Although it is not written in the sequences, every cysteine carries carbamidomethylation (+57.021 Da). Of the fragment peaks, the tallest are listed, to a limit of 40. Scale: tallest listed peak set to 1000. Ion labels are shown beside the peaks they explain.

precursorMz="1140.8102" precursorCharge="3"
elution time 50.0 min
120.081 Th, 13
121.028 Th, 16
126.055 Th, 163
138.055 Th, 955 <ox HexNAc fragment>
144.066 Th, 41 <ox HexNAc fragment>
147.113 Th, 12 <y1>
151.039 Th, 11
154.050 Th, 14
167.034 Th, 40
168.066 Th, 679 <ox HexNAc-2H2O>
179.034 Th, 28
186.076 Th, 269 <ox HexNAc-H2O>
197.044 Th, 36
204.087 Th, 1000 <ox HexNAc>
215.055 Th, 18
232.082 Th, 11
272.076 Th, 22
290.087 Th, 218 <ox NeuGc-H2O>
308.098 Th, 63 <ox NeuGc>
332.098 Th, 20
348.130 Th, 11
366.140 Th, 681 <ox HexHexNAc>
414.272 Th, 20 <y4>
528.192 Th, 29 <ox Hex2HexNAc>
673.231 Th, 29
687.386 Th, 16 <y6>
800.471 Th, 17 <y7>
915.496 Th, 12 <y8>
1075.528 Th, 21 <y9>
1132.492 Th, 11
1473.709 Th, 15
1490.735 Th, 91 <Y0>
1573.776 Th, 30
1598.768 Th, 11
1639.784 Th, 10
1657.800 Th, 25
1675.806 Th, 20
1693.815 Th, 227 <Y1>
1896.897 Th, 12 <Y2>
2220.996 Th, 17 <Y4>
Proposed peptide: N[+1929.6719]STLCDLCIGPLK [0.90]
Mods: an N-glycan of composition HexNAc4Hex5NeuGc1 on N1; Monoisotopic mass: 3419.3988 Da; Precursor mass error: +2.9 ppm; Explained intensity: 89%; Cleavages seen: 6 of 12; Measured neutral mass: 3419.409 Da

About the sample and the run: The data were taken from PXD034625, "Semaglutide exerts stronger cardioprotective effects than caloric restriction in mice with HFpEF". Species of origin: Mus musculus. Sample conditions: material: blood plasma. Peptides were produced with trypsin as the protease. For these spectra the fragmentation method was HCD.